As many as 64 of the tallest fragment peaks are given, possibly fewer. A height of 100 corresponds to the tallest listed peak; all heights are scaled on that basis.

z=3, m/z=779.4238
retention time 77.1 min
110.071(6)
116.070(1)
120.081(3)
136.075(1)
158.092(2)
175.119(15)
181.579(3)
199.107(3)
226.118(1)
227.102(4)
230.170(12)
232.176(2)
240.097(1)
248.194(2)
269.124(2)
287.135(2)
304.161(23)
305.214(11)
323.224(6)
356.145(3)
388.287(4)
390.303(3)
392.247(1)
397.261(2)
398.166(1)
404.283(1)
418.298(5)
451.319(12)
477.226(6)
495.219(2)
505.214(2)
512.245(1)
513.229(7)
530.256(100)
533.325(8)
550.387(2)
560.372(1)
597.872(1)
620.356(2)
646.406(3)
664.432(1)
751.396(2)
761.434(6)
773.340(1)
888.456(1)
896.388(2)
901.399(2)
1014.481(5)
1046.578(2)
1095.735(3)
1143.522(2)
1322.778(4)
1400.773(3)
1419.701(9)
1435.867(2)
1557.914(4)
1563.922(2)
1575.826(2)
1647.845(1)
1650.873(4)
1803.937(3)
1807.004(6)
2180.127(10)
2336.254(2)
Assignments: 158.092 -> y(1)-17, 175.119 -> y(1), 199.107 -> internal PE-28, 227.102 -> internal PE, 287.135 -> y(2)-17, 304.161 -> y(2), 305.214 -> tag ion, 356.145 -> internal PEE, 390.303 -> a(1), 418.298 -> b(1), 512.245 -> y(4)-18, 513.229 -> y(4)-17, 530.256 -> y(4), 533.325 -> b(2), 646.406 -> b(3), 761.434 -> b(4), 773.340 -> y(6), 901.399 -> y(7), 1014.481 -> y(8), 1143.522 -> y(9), 1322.778 -> b(6), 1435.867 -> b(7), 1563.922 -> b(8), 1575.826 -> y(10), 1803.937 -> y(12), 1807.004 -> b(10), 2336.254 -> parent
Possible peptides:
  [+304.2071]-IDLDK[+304.2071]ELQQDPEER: near certain
Mods: a TMTpro tag on the N-terminus and a TMTpro tag on K5 | Monoisotopic mass: 2335.2516 Da | Explained intensity: 66% | Bond coverage: 11 of 13 | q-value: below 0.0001 | Precursor neutral mass: 2335.250 Da | Order taken from the database: Q9-D10, P11-E12

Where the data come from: The sample under study is from Mus musculus. Recorded for this sample: material: chondrocytes; extract: total protein (unenriched); fraction: 09. Protease used: trypsin. Instrument | Orbitrap Fusion Lumos.